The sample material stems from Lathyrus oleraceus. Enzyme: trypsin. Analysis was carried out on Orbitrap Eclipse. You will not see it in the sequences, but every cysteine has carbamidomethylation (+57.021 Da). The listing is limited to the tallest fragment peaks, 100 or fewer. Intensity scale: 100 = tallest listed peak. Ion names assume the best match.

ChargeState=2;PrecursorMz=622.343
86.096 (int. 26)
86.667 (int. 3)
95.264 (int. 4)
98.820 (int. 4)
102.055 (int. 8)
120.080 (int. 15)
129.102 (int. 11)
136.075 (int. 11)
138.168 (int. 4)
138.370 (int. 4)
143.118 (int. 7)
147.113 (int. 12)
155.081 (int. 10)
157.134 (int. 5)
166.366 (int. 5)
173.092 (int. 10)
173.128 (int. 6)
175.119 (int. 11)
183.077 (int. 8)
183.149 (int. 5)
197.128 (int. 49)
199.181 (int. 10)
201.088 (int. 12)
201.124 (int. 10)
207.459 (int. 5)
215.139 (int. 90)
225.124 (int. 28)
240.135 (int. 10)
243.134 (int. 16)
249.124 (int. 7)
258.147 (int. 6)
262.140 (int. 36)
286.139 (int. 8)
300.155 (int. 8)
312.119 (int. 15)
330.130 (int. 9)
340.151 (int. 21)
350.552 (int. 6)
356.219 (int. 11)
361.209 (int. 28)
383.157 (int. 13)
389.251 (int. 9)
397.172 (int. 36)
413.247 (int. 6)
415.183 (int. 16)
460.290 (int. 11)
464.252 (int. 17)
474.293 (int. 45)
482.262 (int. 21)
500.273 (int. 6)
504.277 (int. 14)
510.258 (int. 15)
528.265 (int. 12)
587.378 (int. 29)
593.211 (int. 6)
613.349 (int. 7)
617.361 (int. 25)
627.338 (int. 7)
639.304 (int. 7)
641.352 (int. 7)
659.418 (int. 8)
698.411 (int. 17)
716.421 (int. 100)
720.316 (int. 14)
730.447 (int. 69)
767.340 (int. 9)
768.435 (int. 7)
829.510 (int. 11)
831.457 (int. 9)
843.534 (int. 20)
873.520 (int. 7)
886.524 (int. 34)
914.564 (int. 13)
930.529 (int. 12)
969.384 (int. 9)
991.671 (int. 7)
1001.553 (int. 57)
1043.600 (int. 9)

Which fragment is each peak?
147.11: y1+ +K, 262.14: y2+ +D, 361.21: y3+ +V, 474.29: y4+ +L, 587.38: y5+ +I, 716.42: y6+ +E, 829.51: y7+ +I, 886.52: y8+ +G, 1001.55: y9+ +N(+0.98), 243.13: b2+ +EL, 415.18: b4+ +N(+0.98)G, 528.27: b5+ +I, 129.10: y1-H2O+, 698.41: y6-H2O+, 225.12: b2-H2O+, 340.15: b3-H2O+, 397.17: b4-H2O+, 510.26: b5-H2O+, 639.30: b6-H2O+, 102.06: a1+, 215.14: a2+, 500.27: a5+, 286.14: LN(+0.98)G internal, 300.16: GIE internal, 356.22: IEI internal, 86.10: immonium L/I

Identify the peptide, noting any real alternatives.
{"ELN(+0.98)GIEILVDK": 0.99}